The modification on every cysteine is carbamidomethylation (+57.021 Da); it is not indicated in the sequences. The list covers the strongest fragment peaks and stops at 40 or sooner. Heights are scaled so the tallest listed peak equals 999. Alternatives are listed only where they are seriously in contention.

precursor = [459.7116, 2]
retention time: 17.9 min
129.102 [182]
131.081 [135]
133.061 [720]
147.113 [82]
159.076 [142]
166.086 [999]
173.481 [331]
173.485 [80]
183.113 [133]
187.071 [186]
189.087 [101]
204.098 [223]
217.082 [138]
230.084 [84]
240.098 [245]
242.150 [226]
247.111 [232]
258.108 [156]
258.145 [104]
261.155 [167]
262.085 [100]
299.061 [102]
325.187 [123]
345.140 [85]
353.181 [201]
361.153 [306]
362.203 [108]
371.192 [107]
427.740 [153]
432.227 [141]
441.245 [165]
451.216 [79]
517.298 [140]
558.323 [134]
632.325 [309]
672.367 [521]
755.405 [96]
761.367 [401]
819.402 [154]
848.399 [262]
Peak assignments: y1 at 133.061, y2 at 204.098, b2 at 258.108, b3 at 371.192, y2-NH3 at 187.071, b2-H2O at 240.098, b3-H2O at 353.181, int QSE at 345.140
Candidates: {"EQIQSEAN": "98%"}
Chemical formula: C36H59N11O17
Mass error: -0.4 ppm
Backbone bonds with an ion: 4 of 7
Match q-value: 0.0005
Observed mass: 917.409 Da
Residues the ladder does not order: E1-Q2, Q4-E6
Likely interfering peptide: VM[+15.9949]NVPTNK, 2+, precursor 459.74. Ions: y1 at 147.113, b2 at 247.111, y2 at 261.155, b3 at 361.153, y3 at 362.203, y5 at 558.323, y6 at 672.367, y7 at 819.402

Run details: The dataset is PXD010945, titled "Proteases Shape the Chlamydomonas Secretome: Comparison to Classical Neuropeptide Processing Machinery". Taxonomy: Chlamydomonas reinhardtii. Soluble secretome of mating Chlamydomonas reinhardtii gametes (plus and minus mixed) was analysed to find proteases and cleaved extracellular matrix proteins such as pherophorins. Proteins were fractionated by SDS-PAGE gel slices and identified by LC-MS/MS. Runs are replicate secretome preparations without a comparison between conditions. Recorded for this sample: material: soluble secretome of mating gametes; extract: SDS-PAGE gel slice, tryptic digest. Enzyme: trypsin. Precursors were fragmented using HCD; instrument: Orbitrap Fusion.